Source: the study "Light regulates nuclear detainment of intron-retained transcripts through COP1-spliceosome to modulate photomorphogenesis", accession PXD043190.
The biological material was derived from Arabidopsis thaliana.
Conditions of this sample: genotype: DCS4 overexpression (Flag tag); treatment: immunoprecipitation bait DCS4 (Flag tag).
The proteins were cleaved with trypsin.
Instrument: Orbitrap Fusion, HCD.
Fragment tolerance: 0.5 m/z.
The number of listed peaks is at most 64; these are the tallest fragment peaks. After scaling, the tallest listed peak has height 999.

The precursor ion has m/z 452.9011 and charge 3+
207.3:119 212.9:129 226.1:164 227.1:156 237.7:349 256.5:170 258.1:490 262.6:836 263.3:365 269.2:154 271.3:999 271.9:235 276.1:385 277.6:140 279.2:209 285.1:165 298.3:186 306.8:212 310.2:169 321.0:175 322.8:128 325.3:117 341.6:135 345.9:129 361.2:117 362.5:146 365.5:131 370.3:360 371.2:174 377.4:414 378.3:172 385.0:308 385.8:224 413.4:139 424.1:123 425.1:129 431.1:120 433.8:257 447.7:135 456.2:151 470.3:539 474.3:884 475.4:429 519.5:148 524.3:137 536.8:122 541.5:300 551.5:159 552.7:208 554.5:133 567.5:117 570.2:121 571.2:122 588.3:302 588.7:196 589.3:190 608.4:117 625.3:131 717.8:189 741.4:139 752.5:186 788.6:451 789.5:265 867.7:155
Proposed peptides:
#1 KFHGVAENPTEK [secure, 99%]
PTMs: none
Intensity explained: 29%
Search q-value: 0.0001
Fragment annotation: y3 at 377.4 | y4 at 474.3 | y4^2 at 237.7 | y5 at 588.3 | y7 at 788.6 | b3 at 413.4 | b3^2 at 207.3 | b4 at 470.3 | b6^2 at 321.0 | y2 or b2 at 276.1 | y10^2 or b10^2 at 541.5 | y7 13C at 789.5